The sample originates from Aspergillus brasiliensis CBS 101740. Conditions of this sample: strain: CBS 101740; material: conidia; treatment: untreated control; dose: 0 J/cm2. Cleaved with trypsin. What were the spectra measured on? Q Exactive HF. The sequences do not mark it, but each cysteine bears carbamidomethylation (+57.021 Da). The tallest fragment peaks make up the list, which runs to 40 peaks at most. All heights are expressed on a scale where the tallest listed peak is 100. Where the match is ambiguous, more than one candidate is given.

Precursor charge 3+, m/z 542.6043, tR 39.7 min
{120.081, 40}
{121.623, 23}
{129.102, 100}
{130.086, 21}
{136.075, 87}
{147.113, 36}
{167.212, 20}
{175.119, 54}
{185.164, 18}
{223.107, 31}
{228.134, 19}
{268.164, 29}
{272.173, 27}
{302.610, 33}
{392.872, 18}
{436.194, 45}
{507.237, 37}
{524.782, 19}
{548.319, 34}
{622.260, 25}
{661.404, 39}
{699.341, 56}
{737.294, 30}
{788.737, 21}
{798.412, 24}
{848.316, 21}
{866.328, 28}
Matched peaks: 175.119 y(1) +R, 436.194 y(3) +TC, 507.237 y(4) +A, 622.260 y(5) +D, 737.294 y(6) +D, 866.328 y(7) +E, 548.319 b(5), 661.404 b(6) +L, 848.316 y(7)-H2O
Hits:
* SPHILLVEDDATCR	high, 99%
Modified residues: only the fixed ones | Mass error: +1.9 ppm | Backbone bonds with an ion: 8 of 13 | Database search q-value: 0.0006 | Taxon: Aspergillus brasiliensis